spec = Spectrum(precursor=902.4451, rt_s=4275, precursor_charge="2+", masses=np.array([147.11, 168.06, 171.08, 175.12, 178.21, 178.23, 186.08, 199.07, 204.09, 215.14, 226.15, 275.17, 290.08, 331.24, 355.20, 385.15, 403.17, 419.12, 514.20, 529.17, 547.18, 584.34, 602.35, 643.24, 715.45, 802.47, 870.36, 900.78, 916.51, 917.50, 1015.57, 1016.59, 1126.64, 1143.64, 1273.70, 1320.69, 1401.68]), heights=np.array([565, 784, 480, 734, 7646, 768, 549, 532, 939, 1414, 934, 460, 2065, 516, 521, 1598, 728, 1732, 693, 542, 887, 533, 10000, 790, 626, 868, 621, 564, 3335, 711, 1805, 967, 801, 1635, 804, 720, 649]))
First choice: EIC(cam)EEQVNSLPGSITK
ID confidence: confident, 99%
Alternatives: n/a
Molecular formula: C75H126N20O29S | Share of listed intensity explained: 58% | Stretches of unproven order: E1-C3, S9-L10, P11-T15
Marked peaks: y1 = 147.11 | a2 = 215.14 | internal C(cam)E = 290.08 | b3-H2O = 385.15 | b3 = 403.17 | internal C(cam)EE = 419.12 | b4-H2O = 514.20 | internal C(cam)EEQ = 547.18 | y6-H2O = 584.34 | y6 = 602.35 | b5-H2O = 643.24 | y8 = 802.47 | b7-H2O = 870.36 | y9 = 916.51 | y10 = 1015.57 | y11 = 1143.64

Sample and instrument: This one is from Macaca mulatta. Sample conditions: material: depleted plasma; health: cortical injury of primary motor cortex; time: 14 days after injury (before second infusion). The enzyme used for digestion was trypsin. These are HCD spectra acquired on Orbitrap Fusion Lumos.